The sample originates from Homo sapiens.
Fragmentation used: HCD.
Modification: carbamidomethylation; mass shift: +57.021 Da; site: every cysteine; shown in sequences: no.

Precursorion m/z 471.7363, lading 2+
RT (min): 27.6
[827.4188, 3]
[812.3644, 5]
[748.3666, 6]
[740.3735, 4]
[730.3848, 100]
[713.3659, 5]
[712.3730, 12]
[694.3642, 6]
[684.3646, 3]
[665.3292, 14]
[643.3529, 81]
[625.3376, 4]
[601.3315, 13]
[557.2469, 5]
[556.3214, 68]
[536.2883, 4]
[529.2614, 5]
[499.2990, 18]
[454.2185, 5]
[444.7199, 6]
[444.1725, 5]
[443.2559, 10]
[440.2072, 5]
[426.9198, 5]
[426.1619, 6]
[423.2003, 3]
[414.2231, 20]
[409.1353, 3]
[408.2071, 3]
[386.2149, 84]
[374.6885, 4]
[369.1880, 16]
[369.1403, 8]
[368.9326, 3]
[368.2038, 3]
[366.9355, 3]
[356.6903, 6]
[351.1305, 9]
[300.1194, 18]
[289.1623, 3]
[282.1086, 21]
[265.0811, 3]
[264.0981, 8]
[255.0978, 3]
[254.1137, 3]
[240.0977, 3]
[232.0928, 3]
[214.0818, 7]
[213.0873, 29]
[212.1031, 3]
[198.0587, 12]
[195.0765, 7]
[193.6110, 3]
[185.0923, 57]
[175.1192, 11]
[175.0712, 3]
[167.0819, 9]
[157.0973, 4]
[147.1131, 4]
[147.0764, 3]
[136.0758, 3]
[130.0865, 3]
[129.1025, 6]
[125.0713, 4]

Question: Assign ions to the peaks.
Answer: [(175.1192, "y1 +R"), (289.1623, "y2 +N"), (386.2149, "y3 +P"), (499.2990, "y4 +L"), (556.3214, "y5 +G"), (643.3529, "y6 +S"), (730.3848, "y7 +S"), (414.2231, "y8 2+ +P"), (213.0873, "b2 +DP"), (300.1194, "b3 +S"), (444.1725, "b5 +SG"), (368.2038, "y3-H2O"), (369.1880, "y3-NH3"), (625.3376, "y6-H2O"), (712.3730, "y7-H2O"), (356.6903, "y7-H2O 2+"), (195.0765, "b2-H2O"), (282.1086, "b3-H2O"), (369.1403, "b4-H2O"), (426.1619, "b5-H2O"), (185.0923, "a2"), (147.0764, "internal-SS-CO"), (175.0712, "internal-SS"), (212.1031, "internal-PN"), (214.0818, "internal-SSG-H2O"), (232.0928, "internal-SSG")]

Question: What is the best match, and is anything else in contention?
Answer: DPSSGLPNR
Probability: 0.99

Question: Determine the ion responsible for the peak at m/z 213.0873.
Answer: The signal at m/z 213.0873 is annotated b2: the first 2 residues (DP), charge 1+.

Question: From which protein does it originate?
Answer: Proteasome inhibitor PI31 subunit (PSMF1, Q92530), residues 223 to 231.

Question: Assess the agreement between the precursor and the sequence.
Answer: Referenced to the computed m/z of 471.7356, the error is +1.5 ppm.